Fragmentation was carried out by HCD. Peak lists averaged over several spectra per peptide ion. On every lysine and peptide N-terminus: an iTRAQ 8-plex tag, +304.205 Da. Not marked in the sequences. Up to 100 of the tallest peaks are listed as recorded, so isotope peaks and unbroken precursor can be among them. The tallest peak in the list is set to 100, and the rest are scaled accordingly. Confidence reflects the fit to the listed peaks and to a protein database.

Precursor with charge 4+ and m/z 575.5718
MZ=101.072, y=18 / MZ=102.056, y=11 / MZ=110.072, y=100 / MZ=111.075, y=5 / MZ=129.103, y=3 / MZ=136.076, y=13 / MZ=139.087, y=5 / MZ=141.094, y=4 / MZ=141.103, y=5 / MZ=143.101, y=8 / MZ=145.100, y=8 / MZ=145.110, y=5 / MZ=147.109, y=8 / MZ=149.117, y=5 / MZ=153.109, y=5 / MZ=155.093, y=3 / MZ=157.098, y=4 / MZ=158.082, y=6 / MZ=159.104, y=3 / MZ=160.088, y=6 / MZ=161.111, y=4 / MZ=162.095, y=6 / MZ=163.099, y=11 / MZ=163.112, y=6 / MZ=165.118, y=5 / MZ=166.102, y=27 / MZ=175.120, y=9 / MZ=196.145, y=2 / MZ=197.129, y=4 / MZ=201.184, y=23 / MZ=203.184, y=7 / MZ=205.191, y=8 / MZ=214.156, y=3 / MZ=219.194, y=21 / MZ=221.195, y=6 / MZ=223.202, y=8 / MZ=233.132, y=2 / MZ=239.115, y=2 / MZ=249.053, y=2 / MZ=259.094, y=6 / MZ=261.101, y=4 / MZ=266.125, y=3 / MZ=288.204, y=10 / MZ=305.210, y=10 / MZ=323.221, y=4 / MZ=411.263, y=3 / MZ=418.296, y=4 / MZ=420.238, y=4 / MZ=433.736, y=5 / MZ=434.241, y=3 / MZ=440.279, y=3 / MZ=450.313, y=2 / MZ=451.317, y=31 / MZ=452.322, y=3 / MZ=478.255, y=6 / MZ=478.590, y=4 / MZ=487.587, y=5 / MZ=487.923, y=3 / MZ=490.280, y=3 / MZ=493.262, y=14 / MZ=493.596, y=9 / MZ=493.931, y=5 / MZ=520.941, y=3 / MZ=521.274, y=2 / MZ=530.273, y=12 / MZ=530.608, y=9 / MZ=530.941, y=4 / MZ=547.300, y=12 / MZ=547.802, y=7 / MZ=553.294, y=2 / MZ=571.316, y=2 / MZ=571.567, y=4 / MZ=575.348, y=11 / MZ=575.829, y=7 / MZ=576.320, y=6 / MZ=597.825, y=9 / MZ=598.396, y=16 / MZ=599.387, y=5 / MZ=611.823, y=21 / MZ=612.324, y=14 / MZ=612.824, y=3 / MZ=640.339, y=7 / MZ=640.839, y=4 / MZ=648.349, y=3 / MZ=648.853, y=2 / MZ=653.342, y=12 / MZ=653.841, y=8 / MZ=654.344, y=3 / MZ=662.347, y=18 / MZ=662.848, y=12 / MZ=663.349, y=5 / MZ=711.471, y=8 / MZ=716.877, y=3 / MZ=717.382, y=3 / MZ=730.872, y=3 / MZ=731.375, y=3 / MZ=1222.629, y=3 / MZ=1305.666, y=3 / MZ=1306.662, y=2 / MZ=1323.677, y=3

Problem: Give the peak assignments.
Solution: 451.317 -> y(1) +K, 711.471 -> y(3) +LF, 433.736 -> b(4)^2+, 490.280 -> b(5)^2+ +L, 547.300 -> b(6)^2+ +N, 1222.629 -> b(7) +E, 611.823 -> b(7)^2+, 1323.677 -> b(8) +T, 662.347 -> b(8)^2+, 730.872 -> b(9)^2+ +H, 487.587 -> b(9)^3+, 530.273 -> b(10)^3+ +Q, 1305.666 -> b(8)-H2O, 653.342 -> b(8)-H2O^2+, 571.316 -> precursor-NH3^4+, 101.072 -> immonium Q, 102.056 -> immonium E, 110.072 -> immonium H, 305.210 -> whole tag, 111.075 -> immonium H isotope, 434.241 -> b(4)^2+ isotope, 452.322 -> y(1) isotope, 487.923 -> b(9)^3+ isotope, 530.608 -> b(10)^3+ isotope, 530.941 -> b(10)^3+ 2nd isotope, 547.802 -> b(6)^2+ isotope, 571.567 -> precursor-NH3^4+ isotope, 612.324 -> b(7)^2+ isotope, 612.824 -> b(7)^2+ 2nd isotope, 653.841 -> b(8)-H2O^2+ isotope, 654.344 -> b(8)-H2O^2+ 2nd isotope, 662.848 -> b(8)^2+ isotope, 663.349 -> b(8)^2+ 2nd isotope, 731.375 -> b(9)^2+ isotope, 1306.662 -> b(8)-H2O isotope

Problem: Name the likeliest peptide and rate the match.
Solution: FREELNETHQLFK
Confidence in the match: very strong, 99%

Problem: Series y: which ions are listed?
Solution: y1 and y3.